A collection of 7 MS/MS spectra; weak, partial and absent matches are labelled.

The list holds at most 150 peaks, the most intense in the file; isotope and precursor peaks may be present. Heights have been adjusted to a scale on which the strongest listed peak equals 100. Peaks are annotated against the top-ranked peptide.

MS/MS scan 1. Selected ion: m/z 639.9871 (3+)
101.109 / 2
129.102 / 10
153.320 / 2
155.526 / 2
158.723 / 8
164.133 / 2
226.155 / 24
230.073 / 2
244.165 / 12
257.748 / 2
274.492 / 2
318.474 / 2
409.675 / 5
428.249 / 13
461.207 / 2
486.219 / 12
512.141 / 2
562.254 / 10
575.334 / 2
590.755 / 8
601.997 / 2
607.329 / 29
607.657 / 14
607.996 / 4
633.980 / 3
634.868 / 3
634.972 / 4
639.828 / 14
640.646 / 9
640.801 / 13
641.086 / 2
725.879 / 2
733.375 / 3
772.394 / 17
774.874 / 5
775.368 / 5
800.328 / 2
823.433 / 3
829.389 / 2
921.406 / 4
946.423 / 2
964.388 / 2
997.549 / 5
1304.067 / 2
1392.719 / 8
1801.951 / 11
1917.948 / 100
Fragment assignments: no assignments
Leading candidate: unidentified

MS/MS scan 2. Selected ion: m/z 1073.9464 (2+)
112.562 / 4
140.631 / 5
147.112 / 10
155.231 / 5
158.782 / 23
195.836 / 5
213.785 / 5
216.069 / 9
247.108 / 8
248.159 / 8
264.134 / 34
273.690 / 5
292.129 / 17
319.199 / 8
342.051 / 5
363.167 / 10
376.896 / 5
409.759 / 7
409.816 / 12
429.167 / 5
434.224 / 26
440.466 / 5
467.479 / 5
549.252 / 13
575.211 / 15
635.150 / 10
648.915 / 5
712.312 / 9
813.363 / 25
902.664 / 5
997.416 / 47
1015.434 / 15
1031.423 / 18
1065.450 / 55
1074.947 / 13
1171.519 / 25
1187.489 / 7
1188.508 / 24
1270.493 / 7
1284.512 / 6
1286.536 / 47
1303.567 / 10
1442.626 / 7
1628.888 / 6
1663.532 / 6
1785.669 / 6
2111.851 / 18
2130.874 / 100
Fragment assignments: no assignments
Leading candidate: unknown

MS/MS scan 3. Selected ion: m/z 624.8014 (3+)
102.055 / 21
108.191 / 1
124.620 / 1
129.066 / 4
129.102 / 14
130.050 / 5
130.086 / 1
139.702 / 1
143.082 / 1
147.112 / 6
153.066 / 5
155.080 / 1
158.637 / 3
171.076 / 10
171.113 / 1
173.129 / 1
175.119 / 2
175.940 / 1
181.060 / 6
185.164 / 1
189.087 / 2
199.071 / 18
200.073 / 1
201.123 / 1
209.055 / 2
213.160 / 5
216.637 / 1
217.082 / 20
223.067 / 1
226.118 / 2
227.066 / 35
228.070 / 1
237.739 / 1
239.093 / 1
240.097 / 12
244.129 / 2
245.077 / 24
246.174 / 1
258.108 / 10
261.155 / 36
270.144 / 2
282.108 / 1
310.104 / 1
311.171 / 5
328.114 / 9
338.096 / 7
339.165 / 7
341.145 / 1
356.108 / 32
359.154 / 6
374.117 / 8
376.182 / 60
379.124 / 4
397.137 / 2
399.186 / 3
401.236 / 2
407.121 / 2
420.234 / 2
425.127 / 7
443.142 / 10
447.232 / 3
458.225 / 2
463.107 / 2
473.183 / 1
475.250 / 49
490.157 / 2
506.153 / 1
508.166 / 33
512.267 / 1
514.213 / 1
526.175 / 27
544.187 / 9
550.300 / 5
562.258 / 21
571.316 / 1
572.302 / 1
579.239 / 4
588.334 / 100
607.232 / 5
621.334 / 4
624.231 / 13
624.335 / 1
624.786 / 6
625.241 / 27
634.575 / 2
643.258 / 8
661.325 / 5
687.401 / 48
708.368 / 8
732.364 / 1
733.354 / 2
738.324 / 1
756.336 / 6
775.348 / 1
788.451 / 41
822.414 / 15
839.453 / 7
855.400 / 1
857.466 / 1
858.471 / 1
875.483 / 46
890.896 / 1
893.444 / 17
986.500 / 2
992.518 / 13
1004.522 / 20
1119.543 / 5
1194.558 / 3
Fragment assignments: no assignments
Leading candidate: no confident match

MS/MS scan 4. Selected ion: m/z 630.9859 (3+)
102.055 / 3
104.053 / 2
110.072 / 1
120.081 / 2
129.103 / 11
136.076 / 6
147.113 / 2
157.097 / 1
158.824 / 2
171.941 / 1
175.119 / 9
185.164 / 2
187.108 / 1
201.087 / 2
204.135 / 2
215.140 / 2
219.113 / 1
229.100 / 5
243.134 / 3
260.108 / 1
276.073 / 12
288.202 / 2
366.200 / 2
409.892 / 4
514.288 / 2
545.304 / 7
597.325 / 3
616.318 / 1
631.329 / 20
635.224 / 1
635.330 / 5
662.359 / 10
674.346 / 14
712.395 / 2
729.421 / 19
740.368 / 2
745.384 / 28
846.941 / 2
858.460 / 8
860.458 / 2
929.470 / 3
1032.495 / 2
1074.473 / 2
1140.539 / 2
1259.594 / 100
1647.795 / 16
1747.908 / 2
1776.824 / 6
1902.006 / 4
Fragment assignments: no assignments
Leading candidate: unknown

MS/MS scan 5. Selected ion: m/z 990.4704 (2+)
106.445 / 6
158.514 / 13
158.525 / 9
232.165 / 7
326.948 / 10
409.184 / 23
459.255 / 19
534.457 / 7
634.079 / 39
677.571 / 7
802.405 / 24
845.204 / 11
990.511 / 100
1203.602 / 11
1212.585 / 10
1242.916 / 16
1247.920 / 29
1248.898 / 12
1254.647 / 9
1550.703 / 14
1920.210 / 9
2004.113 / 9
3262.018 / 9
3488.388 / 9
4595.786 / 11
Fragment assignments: no assignments
Leading candidate: unidentified

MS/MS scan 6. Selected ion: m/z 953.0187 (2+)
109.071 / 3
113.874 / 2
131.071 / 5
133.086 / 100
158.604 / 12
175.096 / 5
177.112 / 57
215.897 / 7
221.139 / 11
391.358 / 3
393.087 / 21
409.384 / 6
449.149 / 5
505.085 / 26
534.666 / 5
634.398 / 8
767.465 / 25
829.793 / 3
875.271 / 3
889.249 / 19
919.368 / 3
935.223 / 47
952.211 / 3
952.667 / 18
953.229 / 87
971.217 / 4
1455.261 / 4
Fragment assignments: no assignments
Leading candidate: unknown

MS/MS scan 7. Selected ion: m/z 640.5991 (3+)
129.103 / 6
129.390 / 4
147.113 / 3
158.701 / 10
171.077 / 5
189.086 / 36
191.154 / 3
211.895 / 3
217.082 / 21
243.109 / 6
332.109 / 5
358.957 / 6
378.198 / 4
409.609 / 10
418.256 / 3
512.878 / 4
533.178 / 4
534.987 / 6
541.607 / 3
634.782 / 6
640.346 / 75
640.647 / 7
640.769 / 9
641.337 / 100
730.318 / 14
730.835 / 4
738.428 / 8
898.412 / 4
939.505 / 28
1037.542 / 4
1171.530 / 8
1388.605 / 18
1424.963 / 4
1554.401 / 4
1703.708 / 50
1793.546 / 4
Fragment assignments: no assignments
Leading candidate: no confident match

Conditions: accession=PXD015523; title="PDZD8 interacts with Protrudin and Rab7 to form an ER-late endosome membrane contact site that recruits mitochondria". Organism: Homo sapiens. The proteins underwent trypsin digestion. The experiment used Q Exactive Plus as its mass spectrometer. The software merged each recognised isotope cluster into one peak at charge 1.